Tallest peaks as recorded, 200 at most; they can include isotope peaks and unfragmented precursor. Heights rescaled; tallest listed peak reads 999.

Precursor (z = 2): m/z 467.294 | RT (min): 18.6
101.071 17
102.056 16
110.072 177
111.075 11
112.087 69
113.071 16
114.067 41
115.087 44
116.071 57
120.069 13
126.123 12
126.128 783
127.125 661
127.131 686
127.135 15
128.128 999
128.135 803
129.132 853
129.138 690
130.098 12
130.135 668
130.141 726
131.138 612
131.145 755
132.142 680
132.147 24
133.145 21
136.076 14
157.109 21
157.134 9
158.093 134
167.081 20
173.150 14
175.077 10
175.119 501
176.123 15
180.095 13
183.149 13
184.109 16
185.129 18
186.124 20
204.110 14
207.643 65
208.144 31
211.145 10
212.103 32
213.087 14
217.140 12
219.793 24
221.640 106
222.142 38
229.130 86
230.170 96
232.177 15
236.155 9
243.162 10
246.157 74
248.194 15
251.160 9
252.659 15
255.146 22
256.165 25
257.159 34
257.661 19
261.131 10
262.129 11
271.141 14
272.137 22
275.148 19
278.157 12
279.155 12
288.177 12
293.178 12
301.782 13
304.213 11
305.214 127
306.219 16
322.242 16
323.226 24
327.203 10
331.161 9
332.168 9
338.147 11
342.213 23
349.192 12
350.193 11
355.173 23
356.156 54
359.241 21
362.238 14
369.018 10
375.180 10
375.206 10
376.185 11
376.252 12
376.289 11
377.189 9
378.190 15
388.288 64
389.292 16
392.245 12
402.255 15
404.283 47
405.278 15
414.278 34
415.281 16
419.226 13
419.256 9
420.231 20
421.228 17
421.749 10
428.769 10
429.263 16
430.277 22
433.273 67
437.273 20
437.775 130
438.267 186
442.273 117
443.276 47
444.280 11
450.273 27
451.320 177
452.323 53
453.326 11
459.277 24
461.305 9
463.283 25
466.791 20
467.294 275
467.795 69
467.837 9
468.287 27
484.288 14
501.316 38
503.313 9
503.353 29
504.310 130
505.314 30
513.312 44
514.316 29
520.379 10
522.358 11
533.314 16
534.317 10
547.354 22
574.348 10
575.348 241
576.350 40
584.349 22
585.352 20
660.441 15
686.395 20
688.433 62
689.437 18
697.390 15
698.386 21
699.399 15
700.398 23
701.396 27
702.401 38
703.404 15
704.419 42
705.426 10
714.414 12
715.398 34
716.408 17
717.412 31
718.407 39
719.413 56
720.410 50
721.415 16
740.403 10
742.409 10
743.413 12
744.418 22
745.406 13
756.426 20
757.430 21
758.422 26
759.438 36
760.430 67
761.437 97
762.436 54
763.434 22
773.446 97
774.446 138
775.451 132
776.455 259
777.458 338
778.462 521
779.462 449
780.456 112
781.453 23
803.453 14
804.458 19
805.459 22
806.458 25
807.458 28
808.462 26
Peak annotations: tag reporter (128.128), tag reporter (129.132), tag reporter (128.135), tag reporter (126.128), tag reporter (131.145), tag reporter (130.141), tag reporter (129.138), tag reporter (127.131), tag reporter (132.142), tag reporter (130.135), tag reporter (127.125), tag reporter (131.138), y1 (175.119), parent++ (467.294), b4 (575.348), y1-NH3 (158.093), b3 (504.310), whole tag (305.214), y2-NH3 (229.130), y2 (246.157), R-NH3 immonium (112.087), parent++ isotope (467.795), b2 (433.273), b5 (688.433), b4 isotope (576.350), y5 (501.316), b3 isotope (505.314), AAL internal (256.165), tag reporter (132.147), y3-NH3 (342.213), y4 (430.277), a4 (547.354), y1-H2O (157.109), y3 (359.241), tag reporter (133.145), b5 isotope (689.437), whole tag isotope (306.219), y1 isotope (176.123), tag reporter (127.135), a5 (660.441), a2 (405.278), y5-NH3 (484.288), b1 (362.238), tag reporter (126.123), AAAL internal (327.203), y5++ (251.160)
Possible peptides:
1) (+304.21)-GAAALAR, probability 98%
Mods: a TMTpro tag on the N-terminus | Molecular formula: C34[13C]7H73N11[15N]2O11 | Measured neutral mass: 932.573 Da

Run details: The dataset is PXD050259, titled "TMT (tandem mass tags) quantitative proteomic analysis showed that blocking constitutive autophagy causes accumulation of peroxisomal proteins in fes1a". This one is from Arabidopsis thaliana. Conditions of this sample: material: seedlings; medium: MS solid medium. The digest was prepared with trypsin. How were the spectra acquired? On Q Exactive HF, using HCD.